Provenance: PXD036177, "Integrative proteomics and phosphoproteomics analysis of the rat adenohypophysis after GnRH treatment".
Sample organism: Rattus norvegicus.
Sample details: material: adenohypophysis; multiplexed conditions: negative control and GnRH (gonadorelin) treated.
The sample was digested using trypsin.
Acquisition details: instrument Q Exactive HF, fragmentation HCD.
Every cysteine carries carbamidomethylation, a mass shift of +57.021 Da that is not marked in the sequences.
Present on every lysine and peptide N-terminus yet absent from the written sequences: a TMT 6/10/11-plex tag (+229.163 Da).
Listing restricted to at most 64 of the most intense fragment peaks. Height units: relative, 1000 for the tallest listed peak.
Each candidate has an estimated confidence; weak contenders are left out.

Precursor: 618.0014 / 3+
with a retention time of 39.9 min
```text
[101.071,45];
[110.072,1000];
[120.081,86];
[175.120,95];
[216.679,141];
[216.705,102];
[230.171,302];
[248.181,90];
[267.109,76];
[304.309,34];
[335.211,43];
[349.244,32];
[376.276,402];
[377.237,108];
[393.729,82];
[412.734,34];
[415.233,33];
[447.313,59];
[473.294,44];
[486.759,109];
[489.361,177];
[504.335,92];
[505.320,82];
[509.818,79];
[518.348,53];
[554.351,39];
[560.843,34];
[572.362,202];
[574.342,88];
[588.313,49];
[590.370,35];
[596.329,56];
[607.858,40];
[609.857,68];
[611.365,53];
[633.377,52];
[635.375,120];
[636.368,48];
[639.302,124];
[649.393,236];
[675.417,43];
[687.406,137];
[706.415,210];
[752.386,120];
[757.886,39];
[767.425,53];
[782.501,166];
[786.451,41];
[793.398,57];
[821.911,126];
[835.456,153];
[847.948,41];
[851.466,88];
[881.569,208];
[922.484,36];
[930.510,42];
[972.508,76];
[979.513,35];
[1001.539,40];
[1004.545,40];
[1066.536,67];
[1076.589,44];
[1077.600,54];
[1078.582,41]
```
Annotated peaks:
376.276: y1 +K
489.361: y2 +L
649.393: y3 +C
786.451: y4 +H
393.729: y4(2+)
930.510: y6 +GS
1001.539: y7 +A
639.302: b3 +MYD
752.386: b4 +L
851.466: b5 +V
922.484: b6 +A
979.513: b7 +G
1066.536: b8 +S
110.072: imm H
230.171: cleaved tag
Proposed peptide: MYDLVAGSHCLK
Est. probability: 0.99
Theoretical neutral mass: 1850.9789 Da | Mass error: +1.9 ppm | Share of listed intensity explained: 42% | Precursor neutral mass: 1850.982 Da | Residues whose order the peaks leave open: M1-D3
Probably mixed in: GVSVPLVHEAMQK (3+), giving b3 473.294, y2 504.335, b4 572.362, y3 635.375, y4 706.415, b6 782.501, y5 835.456, b7 881.569, y6 972.508